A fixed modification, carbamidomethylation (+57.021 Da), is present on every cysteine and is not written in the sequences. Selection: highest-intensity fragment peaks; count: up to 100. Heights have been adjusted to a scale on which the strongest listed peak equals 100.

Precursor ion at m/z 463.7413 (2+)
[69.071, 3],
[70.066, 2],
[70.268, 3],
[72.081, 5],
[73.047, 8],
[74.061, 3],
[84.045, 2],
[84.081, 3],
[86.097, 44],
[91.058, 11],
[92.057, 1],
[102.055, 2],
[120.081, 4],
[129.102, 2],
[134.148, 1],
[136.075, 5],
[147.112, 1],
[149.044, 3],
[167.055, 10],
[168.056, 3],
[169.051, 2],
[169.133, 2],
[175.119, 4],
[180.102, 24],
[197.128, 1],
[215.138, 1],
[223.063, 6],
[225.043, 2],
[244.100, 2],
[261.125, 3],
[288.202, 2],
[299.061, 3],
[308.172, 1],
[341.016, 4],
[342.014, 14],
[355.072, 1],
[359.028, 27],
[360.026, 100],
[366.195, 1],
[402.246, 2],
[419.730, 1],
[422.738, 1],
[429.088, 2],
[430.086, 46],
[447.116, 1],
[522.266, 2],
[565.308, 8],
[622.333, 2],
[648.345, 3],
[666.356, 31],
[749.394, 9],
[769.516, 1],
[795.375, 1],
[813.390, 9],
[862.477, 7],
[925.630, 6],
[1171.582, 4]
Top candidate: IM[Oxidation]TYNIR
Probability: 99%
Modified residues: oxidation on M2 | Error: -1.2 ppm | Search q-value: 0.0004 | Observed mass: 925.468 Da | Order taken from the database: none
Annotation: 175.119 -> y(1), 288.202 -> y(2), 402.246 -> y(3), 565.308 -> y(4), 666.356 -> y(5), 813.390 -> y(6), 261.125 -> b(2), 648.345 -> y(5)-H2O, 749.394 -> y(6)-CH4SO, 795.375 -> y(6)-H2O, 197.128 -> b(2)-CH4SO, 74.061 -> immonium T, 86.097 -> immonium L/I, 136.075 -> immonium Y

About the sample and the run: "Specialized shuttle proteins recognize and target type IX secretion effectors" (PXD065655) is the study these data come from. Organism of origin: Flavobacterium johnsoniae. Conditions of this sample: strain: CJ1827 (streptomycin-resistant derivative of ATCC 17061); material: cell lysate; medium: Casitone Yeast Extract (CYE); extract: anti-GFP co-immunoprecipitation after DSSO cross-linking. enzyme=trypsin. Measurements were performed with Q Exactive Plus as the instrument. Charge deconvolution was applied to those fragments whose charge was readable.